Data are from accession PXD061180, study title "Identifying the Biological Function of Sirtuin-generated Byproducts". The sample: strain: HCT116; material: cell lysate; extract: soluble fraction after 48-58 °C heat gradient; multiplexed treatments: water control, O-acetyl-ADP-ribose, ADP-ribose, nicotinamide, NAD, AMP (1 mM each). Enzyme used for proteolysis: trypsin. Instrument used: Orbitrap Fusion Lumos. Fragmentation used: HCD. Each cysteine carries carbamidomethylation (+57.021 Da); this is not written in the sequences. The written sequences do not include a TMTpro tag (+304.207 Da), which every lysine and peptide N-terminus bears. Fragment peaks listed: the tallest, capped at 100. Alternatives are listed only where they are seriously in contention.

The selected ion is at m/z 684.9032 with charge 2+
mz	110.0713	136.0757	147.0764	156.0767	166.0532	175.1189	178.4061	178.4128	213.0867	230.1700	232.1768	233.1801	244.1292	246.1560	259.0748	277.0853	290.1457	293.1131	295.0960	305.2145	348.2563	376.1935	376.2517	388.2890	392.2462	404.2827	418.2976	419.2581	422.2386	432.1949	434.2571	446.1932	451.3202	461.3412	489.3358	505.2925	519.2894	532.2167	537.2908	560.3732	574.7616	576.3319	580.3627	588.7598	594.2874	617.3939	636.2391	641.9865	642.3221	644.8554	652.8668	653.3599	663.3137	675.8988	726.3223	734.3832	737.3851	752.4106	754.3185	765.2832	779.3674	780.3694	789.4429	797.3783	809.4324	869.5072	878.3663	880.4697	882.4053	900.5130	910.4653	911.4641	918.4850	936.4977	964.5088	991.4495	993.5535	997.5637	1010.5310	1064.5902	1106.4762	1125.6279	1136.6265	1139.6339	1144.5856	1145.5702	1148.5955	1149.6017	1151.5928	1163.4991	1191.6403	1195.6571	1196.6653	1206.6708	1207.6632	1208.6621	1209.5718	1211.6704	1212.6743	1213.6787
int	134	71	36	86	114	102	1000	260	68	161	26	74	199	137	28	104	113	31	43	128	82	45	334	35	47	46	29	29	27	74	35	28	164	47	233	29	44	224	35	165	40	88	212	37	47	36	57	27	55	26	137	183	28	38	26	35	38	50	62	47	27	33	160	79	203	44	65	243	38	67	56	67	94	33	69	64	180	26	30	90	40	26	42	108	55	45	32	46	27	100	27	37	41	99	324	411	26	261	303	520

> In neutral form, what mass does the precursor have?
The expression (m/z − 1.00728) × 2 evaluates to 1367.792 Da.

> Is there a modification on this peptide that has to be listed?
No reportable modification.

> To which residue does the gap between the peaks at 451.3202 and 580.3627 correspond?
Delta = 129.0425; match: glutamate (E) (residue mass 129.0426).

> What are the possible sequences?
1. AIAGGDEK [high, 99%]

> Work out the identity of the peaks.
305.2145: cleaved tag
348.2563: a1
376.2517: b1
451.3202: y1
461.3412: a2
489.3358: b2
560.3732: b3
580.3627: y2
617.3939: b4
675.8988: prec-H2O²⁺
752.4106: y4
789.4429: b6
809.4324: y5
880.4697: y6
918.4850: b7
993.5535: y7

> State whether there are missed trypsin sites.
No site was missed.

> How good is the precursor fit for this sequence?
Calculation gives m/z 684.9026, hence an error of +0.9 ppm.